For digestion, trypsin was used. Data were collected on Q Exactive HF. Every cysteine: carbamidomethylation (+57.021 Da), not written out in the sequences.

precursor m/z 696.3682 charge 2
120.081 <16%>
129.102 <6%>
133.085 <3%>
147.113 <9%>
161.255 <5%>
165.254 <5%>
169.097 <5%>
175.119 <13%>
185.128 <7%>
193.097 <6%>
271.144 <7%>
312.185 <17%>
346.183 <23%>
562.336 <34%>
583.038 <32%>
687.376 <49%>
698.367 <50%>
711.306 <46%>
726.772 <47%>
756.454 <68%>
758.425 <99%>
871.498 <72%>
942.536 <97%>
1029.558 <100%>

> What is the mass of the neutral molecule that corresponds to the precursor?
Evaluating 2 × (m/z − 1.00728) gives 1390.722 Da.

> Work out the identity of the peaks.
imm(F) 120.08, y1 175.12, internal-AL 185.13, y3 346.18, y6 687.38, y7 758.43, y8 871.50, y9 942.54, y10 1029.56

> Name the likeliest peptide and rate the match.
AGFSSALAEIVGNR (almost certain, 99%)

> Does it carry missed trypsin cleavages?
No site was missed.